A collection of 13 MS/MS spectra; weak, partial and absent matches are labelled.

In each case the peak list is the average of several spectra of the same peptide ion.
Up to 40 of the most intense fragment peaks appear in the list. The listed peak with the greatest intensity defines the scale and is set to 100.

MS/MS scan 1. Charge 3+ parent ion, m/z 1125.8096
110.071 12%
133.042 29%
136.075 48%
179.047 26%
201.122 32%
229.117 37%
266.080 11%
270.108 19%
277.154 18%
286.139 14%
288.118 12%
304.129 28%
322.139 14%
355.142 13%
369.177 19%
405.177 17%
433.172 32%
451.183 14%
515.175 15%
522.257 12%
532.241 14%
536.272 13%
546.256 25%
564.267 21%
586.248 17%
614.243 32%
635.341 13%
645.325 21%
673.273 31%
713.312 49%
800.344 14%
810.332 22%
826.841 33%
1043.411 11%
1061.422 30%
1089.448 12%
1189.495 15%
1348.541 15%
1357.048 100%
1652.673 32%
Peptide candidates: {"VEGTYLPPC[+57.0215]C[+57.0215]VVSC[+57.0215]TPPSC[+57.0215]C[+57.0215]QLHHAQASC[+57.0215]": "highly likely"}
Annotation: 110.071 = immonium H; 133.042 = immonium C(cam); 136.075 = immonium Y; 179.047 = y1; 201.122 = a2; 229.117 = b2; 266.080 = y2; 270.108 = internal EGT-H2O; 277.154 = internal YL; 286.139 = b3; 288.118 = internal EGT; 304.129 = internal GTY-H2O; 322.139 = internal GTY; 355.142 = internal PPC[+57.0215]; 369.177 = b4-H2O; 451.183 = internal EGTY; 515.175 = internal PPC[+57.0215]C[+57.0215]; 532.241 = b5-H2O; 614.243 = internal PPC[+57.0215]C[+57.0215]V; 645.325 = b6-H2O; 673.273 = y6; 713.312 = internal PPC[+57.0215]C[+57.0215]VV; 810.332 = y7; 826.841 = y14++; 1348.541 = y23-NH3++; 1357.048 = y23++; 1652.673 = y14

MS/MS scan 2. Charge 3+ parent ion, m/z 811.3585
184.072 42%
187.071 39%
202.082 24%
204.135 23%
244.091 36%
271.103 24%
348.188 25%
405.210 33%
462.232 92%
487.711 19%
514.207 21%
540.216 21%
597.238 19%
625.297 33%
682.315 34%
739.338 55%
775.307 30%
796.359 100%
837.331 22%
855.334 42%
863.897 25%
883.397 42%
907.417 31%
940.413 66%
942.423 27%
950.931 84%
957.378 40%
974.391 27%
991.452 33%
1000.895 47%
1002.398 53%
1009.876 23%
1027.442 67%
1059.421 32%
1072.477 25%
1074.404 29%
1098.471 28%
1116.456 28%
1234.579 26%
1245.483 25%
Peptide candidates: {"GSGSGWSSSNGPHGSVSGQSSGFGHK": "highly likely"}
Annotation: 184.072 = b3-H2O; 202.082 = b3; 271.103 = b4-H2O; 514.207 = b6-H2O; 775.307 = b9-H2O; 863.897 = y18++; 907.417 = y19++; 942.423 = y20-NH3++; 950.931 = y20++; 991.452 = y10; 1072.477 = y22++; 1234.579 = y13

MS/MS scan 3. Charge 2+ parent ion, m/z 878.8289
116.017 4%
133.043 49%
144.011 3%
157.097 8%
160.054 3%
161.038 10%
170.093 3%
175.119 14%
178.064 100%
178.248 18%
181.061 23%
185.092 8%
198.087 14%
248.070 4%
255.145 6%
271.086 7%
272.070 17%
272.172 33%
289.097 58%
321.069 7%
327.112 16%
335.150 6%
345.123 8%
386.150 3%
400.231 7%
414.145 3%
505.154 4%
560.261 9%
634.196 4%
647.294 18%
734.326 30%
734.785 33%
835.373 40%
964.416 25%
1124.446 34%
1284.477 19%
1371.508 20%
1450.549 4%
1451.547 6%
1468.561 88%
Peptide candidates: {"C[+57.0215]QPSC[+57.0215]C[+57.0215]ETSSC[+57.0215]QPR": "almost certain"}
Annotation: 133.043 = a1; 157.097 = internal PS-CO; 175.119 = y1; 185.092 = internal PS; 248.070 = internal SC[+57.0215]; 255.145 = y2-NH3; 271.086 = b2-H2O; 272.070 = b2-NH3; 272.172 = y2; 289.097 = b2; 321.069 = internal C[+57.0215]C[+57.0215]; 327.112 = internal PSC[+57.0215]-H2O; 345.123 = internal PSC[+57.0215]; 386.150 = b3; 400.231 = y3; 505.154 = internal PSC[+57.0215]C[+57.0215]; 560.261 = y4; 634.196 = internal PSC[+57.0215]C[+57.0215]E; 647.294 = y5; 734.326 = y6; 734.785 = y12++; 835.373 = y7; 964.416 = y8; 1124.446 = y9; 1284.477 = y10; 1371.508 = y11; 1450.549 = y12-H2O; 1451.547 = y12-NH3; 1468.561 = y12

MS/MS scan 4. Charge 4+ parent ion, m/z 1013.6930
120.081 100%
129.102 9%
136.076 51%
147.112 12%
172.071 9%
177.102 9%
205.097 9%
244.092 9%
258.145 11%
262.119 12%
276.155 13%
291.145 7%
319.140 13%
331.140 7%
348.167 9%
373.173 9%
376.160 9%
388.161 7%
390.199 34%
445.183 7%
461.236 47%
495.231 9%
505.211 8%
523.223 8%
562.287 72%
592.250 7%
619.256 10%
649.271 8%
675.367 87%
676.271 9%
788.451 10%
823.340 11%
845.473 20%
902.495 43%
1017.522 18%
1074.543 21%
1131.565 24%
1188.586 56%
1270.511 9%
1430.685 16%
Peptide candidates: {"SSSGGFGGGFGGGSGGGFGGGYGSGFGGFGGFGGGAGGGDGGILTANEK": "highly likely"}
Annotation: 120.081 = immonium F; 129.102 = y1-H2O; 136.076 = immonium Y; 147.112 = y1; 172.071 = internal GGG; 177.102 = internal GF-CO; 205.097 = internal GF; 244.092 = b3-H2O; 258.145 = y2-H2O; 262.119 = internal GGF; 276.155 = y2; 319.140 = internal GGFG; 373.173 = y3-NH3; 390.199 = y3; 461.236 = y4; 562.287 = y5; 675.367 = y6; 676.271 = b9-H2O; 788.451 = y7; 823.340 = b10-H2O; 845.473 = y8; 902.495 = y9; 1017.522 = y10; 1074.543 = y11; 1131.565 = y12; 1188.586 = y13; 1270.511 = b17; 1430.685 = y17

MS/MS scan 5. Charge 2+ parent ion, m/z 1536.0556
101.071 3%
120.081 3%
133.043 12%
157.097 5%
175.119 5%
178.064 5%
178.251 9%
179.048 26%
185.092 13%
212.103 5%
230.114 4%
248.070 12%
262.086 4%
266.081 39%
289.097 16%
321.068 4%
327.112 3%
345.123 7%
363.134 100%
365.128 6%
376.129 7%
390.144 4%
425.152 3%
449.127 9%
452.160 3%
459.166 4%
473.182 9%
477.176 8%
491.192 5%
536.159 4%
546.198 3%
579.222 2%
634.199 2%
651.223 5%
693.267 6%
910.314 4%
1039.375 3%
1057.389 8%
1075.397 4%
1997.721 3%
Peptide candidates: {"SC[+57.0215]QTSFC[+57.0215]GFPSFSTSGTC[+57.0215]SSSC[+57.0215]C[+57.0215]QPSC[+57.0215]": "highly likely"}
Annotation: 101.071 = immonium Q; 120.081 = immonium F; 133.043 = immonium C(cam); 157.097 = internal PS-CO; 179.048 = y1; 185.092 = internal PS; 212.103 = internal QT-H2O; 230.114 = internal QT; 248.070 = b2; 262.086 = internal TC[+57.0215]; 266.081 = y2; 289.097 = internal C[+57.0215]Q; 321.068 = internal C[+57.0215]C[+57.0215]; 345.123 = y3-H2O; 363.134 = y3; 365.128 = internal FC[+57.0215]G; 376.129 = b3; 390.144 = internal C[+57.0215]QT; 449.127 = internal C[+57.0215]C[+57.0215]Q; 452.160 = internal SFC[+57.0215]G; 459.166 = b4-H2O; 473.182 = y4-H2O; 477.176 = b4; 491.192 = y4; 536.159 = internal SC[+57.0215]C[+57.0215]Q; 546.198 = b5-H2O; 634.199 = y5-NH3; 651.223 = y5; 693.267 = b6-H2O; 910.314 = b8-H2O; 1057.389 = b9-H2O; 1075.397 = b9

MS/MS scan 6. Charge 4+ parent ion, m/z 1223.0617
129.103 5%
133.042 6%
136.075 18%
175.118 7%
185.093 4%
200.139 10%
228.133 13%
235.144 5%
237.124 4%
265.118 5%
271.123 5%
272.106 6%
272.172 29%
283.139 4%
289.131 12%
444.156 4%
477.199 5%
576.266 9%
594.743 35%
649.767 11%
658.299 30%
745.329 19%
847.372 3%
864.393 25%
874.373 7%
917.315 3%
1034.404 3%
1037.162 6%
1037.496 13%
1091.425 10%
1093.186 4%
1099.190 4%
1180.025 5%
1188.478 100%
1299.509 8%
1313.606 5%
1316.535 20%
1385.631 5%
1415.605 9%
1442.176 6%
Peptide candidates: {"C[+57.0215]KPDTYVPTC[+57.0215]WLLNNC[+57.0215]HPTPGLSGINLTTYVQPGC[+57.0215]ESPC[+57.0215]EPR": "highly likely"}
Annotation: 133.042 = a1; 136.075 = immonium Y; 175.118 = y1; 185.093 = internal SP; 200.139 = internal LN-CO; 228.133 = internal LN; 237.124 = internal TY-CO; 265.118 = internal TY; 271.123 = b2-H2O; 272.106 = b2-NH3; 272.172 = y2; 283.139 = internal QPG; 289.131 = b2; 444.156 = internal PGC[+57.0215]E; 477.199 = internal PDTY; 576.266 = internal PDTYV; 594.743 = y10++; 649.767 = y11-H2O++; 658.299 = y5; 745.329 = y6; 847.372 = b7-NH3; 864.393 = b7; 874.373 = y7; 1034.404 = y8; 1037.162 = b27+++; 1037.496 = b27+++ iso1; 1091.425 = y9; 1188.478 = y10; 1299.509 = y11-NH3; 1316.535 = y11; 1415.605 = y12

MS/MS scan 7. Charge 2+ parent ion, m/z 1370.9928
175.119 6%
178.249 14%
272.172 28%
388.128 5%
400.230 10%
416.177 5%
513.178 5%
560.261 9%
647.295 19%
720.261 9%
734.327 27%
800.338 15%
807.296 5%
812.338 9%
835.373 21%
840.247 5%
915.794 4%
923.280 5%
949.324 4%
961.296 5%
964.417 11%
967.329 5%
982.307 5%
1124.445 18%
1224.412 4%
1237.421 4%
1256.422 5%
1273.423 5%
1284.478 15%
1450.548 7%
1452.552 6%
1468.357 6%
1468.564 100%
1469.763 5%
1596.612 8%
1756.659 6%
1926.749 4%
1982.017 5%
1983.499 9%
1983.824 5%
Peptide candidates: {"STSGTC[+57.0215]GSSC[+57.0215]C[+57.0215]QPSC[+57.0215]C[+57.0215]ETSSC[+57.0215]QPR": "almost certain"}
Annotation: 175.119 = y1; 272.172 = y2; 400.230 = y3; 416.177 = b5-H2O; 560.261 = y4; 647.295 = y5; 720.261 = b8-H2O; 734.327 = y6; 807.296 = b9-H2O; 835.373 = y7; 964.417 = y8; 967.329 = b10-H2O; 1124.445 = y9; 1273.423 = b12; 1284.478 = y10; 1450.548 = y12-H2O; 1468.564 = y12; 1596.612 = y13; 1756.659 = y14

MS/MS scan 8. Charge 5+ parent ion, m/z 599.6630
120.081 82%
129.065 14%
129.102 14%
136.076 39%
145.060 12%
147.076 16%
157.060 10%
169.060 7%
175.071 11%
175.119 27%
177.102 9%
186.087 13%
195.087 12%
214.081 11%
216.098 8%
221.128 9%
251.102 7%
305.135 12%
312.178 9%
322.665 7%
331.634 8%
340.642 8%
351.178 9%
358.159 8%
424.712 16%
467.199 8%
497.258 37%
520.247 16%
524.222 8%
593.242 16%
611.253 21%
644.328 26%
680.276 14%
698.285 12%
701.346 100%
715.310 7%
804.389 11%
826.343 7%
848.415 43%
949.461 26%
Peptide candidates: {"GQHGSGSSQSSGYGQHGSSSGQTFGFGQHR": "highly likely"}
Annotation: 120.081 = immonium F; 136.076 = immonium Y; 145.060 = internal GS; 147.076 = internal SS-CO; 157.060 = internal SS-H2O; 169.060 = b2-NH3; 175.071 = internal SS; 175.119 = y1; 186.087 = b2; 195.087 = internal HG; 216.098 = internal SQ; 305.135 = b3-H2O; 312.178 = y2; 322.665 = y5++; 340.642 = b8-H2O++; 351.178 = y6++; 424.712 = y7++; 467.199 = b5; 497.258 = y4; 524.222 = b6; 593.242 = b7-H2O; 611.253 = b7; 644.328 = y5; 680.276 = b8-H2O; 698.285 = b8; 701.346 = y6; 826.343 = b9; 848.415 = y7; 949.461 = y8

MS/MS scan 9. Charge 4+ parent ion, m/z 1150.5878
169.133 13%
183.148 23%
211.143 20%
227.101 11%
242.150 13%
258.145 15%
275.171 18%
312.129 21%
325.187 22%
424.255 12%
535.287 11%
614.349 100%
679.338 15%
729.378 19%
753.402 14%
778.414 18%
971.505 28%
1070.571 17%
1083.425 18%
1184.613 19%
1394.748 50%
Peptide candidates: {"M[+15.9949]FGSVALGPVC[+57.0215]PTVC[+57.0215]PPGGIHQVTVNESLLAPLNVELDPEIQK": "about even"}
Annotation: 183.148 = internal PL-CO; 211.143 = internal PL; 227.101 = internal PE; 242.150 = internal IQ; 258.145 = y2-NH3; 275.171 = y2; 325.187 = internal PLN; 424.255 = internal PLNV; 614.349 = y5; 729.378 = y6; 971.505 = y8; 1070.571 = y9; 1184.613 = y10; 1394.748 = y12

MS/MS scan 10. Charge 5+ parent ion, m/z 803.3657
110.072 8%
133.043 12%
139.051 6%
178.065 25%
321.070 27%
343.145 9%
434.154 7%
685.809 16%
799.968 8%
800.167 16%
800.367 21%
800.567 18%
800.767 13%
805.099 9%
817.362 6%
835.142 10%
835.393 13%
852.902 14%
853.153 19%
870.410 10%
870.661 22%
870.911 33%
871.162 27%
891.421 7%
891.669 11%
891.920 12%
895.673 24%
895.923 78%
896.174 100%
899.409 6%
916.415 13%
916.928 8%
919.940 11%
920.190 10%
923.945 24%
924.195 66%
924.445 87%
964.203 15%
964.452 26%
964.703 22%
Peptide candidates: {"C[+57.0215]C[+57.0215]ITAAPYRGISC[+57.0215]YRGLTGGFGSHSVC[+57.0215]GGFRAGSC[+57.0215]GR": "about even"}
Annotation: 110.072 = immonium H; 133.043 = a1; 321.070 = b2; 434.154 = b3; 685.809 = y13++; 799.968 = p-NH3^5; 800.167 = p-NH3^5 iso1; 800.367 = p-NH3^5 iso2; 800.567 = p-NH3^5 iso3; 817.362 = y16-H2O++

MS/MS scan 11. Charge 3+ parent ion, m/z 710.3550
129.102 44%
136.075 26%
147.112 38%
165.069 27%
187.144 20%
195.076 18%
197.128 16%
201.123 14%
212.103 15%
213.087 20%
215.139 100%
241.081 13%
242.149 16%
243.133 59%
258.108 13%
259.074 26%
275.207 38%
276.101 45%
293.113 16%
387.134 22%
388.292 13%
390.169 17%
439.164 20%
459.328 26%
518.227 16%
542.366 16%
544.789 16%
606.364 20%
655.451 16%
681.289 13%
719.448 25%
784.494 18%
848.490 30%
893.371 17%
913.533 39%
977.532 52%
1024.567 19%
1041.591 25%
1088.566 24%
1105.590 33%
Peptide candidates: {"LEM[+15.9949]QYETLQEELM[+15.9949]ALKK": "almost certain"}
Annotation: 129.102 = y1-H2O; 136.075 = immonium Y; 147.112 = y1; 215.139 = a2; 242.149 = internal LQ; 243.133 = b2; 258.108 = internal QE; 275.207 = y2; 276.101 = internal M[+15.9949]Q; 293.113 = internal YE; 388.292 = y3; 390.169 = b3; 439.164 = internal M[+15.9949]QY; 459.328 = y4; 518.227 = b4; 542.366 = y5-CH4SO; 544.789 = y9-NH3++; 606.364 = y5; 655.451 = y6-CH4SO; 681.289 = b5; 719.448 = y6; 784.494 = y7-CH4SO; 848.490 = y7; 893.371 = b7-H2O; 913.533 = y8-CH4SO; 977.532 = y8; 1041.591 = y9-CH4SO; 1088.566 = y9-NH3; 1105.590 = y9

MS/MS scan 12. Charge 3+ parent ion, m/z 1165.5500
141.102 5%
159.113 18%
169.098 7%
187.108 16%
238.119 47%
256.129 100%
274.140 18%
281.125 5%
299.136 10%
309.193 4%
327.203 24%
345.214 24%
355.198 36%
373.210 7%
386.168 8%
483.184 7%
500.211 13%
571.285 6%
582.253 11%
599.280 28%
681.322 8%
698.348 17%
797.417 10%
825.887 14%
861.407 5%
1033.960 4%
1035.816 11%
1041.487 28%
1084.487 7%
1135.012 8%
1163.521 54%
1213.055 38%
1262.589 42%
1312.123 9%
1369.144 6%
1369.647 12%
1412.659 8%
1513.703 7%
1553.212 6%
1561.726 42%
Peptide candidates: {"VSSVPSNSNVVVGTTNAC[+57.0215]APSARVGVC[+57.0215]GGSC[+57.0215]KRC[+57.0215]": "highly likely"}
Annotation: 159.113 = a2; 169.098 = b2-H2O; 187.108 = b2; 256.129 = b3-H2O; 274.140 = b3; 281.125 = internal PSN-H2O; 299.136 = internal PSN; 345.214 = a4; 355.198 = b4-H2O; 373.210 = b4; 386.168 = internal PSNS; 500.211 = internal PSNSN; 599.280 = internal PSNSNV; 825.887 = y15++; 861.407 = y16++; 1033.960 = y19++; 1084.487 = y20++; 1135.012 = y21++; 1163.521 = y22++; 1213.055 = y23++; 1262.589 = y24++; 1312.123 = y25++; 1369.144 = y26++; 1369.647 = y26++ iso1; 1412.659 = y27++; 1553.212 = y30-NH3++; 1561.726 = y30++

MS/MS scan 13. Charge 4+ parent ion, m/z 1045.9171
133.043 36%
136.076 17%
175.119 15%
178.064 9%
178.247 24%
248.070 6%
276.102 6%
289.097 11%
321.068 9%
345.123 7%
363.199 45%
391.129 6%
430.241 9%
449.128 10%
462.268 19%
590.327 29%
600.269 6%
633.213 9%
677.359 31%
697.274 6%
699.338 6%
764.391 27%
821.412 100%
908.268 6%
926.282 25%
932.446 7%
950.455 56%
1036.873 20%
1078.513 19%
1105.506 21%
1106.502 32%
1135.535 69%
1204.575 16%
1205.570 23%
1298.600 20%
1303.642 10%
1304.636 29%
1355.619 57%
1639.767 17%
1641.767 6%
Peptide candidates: {"C[+57.0215]ETSC[+57.0215]C[+57.0215]QPSC[+57.0215]YQTSSC[+57.0215]GTGC[+57.0215]GIGGGIGYGQEGSSGAVSTR": "highly likely"}
Annotation: 133.043 = a1; 136.076 = immonium Y; 175.119 = y1; 248.070 = internal SC[+57.0215]; 289.097 = internal C[+57.0215]Q; 321.068 = internal C[+57.0215]C[+57.0215]; 345.123 = internal PSC[+57.0215]; 363.199 = y3; 391.129 = b3; 449.128 = internal C[+57.0215]C[+57.0215]Q; 462.268 = y4; 590.327 = y6; 677.359 = y7; 764.391 = y8; 821.412 = y9; 908.268 = b7-H2O; 926.282 = b7; 932.446 = y10-H2O; 950.455 = y10; 1078.513 = y11; 1135.535 = y12; 1298.600 = y13; 1355.619 = y14; 1639.767 = y18

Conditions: Material from Homo sapiens was analysed. Peptides were fragmented with HCD.